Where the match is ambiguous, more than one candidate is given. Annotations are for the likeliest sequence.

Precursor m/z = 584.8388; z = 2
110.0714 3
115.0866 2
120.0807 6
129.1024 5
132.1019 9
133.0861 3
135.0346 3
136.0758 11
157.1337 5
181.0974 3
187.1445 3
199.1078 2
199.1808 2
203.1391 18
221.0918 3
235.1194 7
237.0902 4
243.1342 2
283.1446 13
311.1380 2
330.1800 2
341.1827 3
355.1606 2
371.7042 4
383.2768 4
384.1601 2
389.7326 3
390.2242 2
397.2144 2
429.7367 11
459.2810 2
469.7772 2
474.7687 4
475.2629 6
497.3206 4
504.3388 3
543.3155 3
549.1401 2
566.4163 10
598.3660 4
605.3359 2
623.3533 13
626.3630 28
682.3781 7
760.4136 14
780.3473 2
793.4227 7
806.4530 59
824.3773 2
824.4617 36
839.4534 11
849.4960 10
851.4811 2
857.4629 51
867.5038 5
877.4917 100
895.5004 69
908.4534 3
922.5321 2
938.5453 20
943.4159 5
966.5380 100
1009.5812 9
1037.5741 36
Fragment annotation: 132.1019: y1+ | 181.0974: internal PT-H2O | 199.1078: internal PT | 203.1391: y2+ | 341.1827: internal PTAA | 383.2768: b3+ | 474.7687: b9-H2O++ | 475.2629: b9-NH3++ | 497.3206: b4+ | 543.3155: y6+ | 598.3660: a5+ | 626.3630: b5+ | 806.4530: b7-H2O+ | 824.4617: b7+ | 867.5038: a8+ | 877.4917: b8-H2O+ | 895.5004: b8+ | 938.5453: a9+ | 966.5380: b9+ | 1009.5812: a10+ | 1037.5741: b10+
Candidate: RIINEPTAAAI
ID confidence: 0.99
Modifications: none
Elemental formula: C51H89N15O16
Share of listed intensity explained: 67%
Cleavages seen: 7 of 10
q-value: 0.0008
Measured neutral mass: 1167.663 Da

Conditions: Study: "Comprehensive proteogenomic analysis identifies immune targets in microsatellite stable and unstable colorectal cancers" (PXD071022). Organism(s): Homo sapiens. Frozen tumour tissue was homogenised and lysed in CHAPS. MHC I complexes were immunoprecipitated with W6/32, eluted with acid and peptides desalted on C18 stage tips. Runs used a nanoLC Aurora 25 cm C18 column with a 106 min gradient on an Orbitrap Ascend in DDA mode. Experimental condition: material: primary tumor tissue (colon); clinical group: mucinous adenocarcinoma; extract: HLA class I peptides (W6/32 immunoprecipitation). These are peptides measured without any protease digest. The mass spectrometer was Orbitrap Ascend.